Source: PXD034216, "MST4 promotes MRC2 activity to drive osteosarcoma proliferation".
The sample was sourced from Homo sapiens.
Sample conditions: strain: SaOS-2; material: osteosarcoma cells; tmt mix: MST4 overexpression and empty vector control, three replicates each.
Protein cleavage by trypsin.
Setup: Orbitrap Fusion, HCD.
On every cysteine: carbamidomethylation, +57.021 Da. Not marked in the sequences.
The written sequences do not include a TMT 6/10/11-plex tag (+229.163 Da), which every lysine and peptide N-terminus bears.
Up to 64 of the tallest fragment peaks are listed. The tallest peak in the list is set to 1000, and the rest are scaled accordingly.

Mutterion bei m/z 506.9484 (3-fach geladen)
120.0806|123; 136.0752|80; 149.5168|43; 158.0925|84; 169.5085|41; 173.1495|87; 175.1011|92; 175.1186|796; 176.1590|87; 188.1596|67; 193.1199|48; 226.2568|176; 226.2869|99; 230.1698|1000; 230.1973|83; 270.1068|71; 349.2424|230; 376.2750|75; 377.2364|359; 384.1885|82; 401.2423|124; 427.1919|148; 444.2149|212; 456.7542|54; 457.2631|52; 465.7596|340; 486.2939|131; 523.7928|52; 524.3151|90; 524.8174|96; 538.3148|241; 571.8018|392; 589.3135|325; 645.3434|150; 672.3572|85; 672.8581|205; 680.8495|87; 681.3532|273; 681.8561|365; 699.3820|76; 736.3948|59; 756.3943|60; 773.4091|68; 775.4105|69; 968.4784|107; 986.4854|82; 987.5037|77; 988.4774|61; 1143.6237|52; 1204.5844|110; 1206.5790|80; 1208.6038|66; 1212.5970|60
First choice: FPDEKPGDR (secure)
PTMs: only the fixed ones | Precursor mass error: -0.7 ppm | Bonds covered: 5 of 8 | Protein: Intracellular hyaluronan-binding protein 4 (HABP4, Q5JVS0) | Position in protein: 167-175 | Protein's organism: Homo sapiens | Precursor neutral mass: 1517.823 Da | Residues the ladder does not order: P2-D3, P6-D8
Peak labels:
120.0806|123 = F immonium; 136.0752|80 = unassigned; 149.5168|43 = unassigned; 158.0925|84 = y1-NH3; 169.5085|41 = unassigned; 173.1495|87 = unassigned; 175.1011|92 = unassigned; 175.1186|796 = y1; 176.1590|87 = unassigned; 188.1596|67 = unassigned; 193.1199|48 = unassigned; 226.2568|176 = unassigned; 226.2869|99 = unassigned; 230.1698|1000 = cleaved tag; 230.1973|83 = unassigned; 270.1068|71 = int(PGD); 349.2424|230 = a1; 376.2750|75 = unassigned; 377.2364|359 = b1; 384.1885|82 = unassigned; 401.2423|124 = y5 2+; 427.1919|148 = y4-NH3; 444.2149|212 = y4; 456.7542|54 = y6-H2O 2+; 457.2631|52 = unassigned; 465.7596|340 = y6 2+; 486.2939|131 = unassigned; 523.7928|52 = unassigned; 524.3151|90 = unassigned; 524.8174|96 = unassigned; 538.3148|241 = b5 2+; 571.8018|392 = y8 2+; 589.3135|325 = b3; 645.3434|150 = unassigned; 672.3572|85 = unassigned; 672.8581|205 = b8 2+; 680.8495|87 = unassigned; 681.3532|273 = unassigned; 681.8561|365 = unassigned; 699.3820|76 = int(PDEK); 736.3948|59 = unassigned; 756.3943|60 = unassigned; 773.4091|68 = unassigned; 775.4105|69 = unassigned; 968.4784|107 = unassigned; 986.4854|82 = unassigned; 987.5037|77 = unassigned; 988.4774|61 = unassigned; 1143.6237|52 = unassigned; 1204.5844|110 = unassigned; 1206.5790|80 = unassigned; 1208.6038|66 = unassigned; 1212.5970|60 = unassigned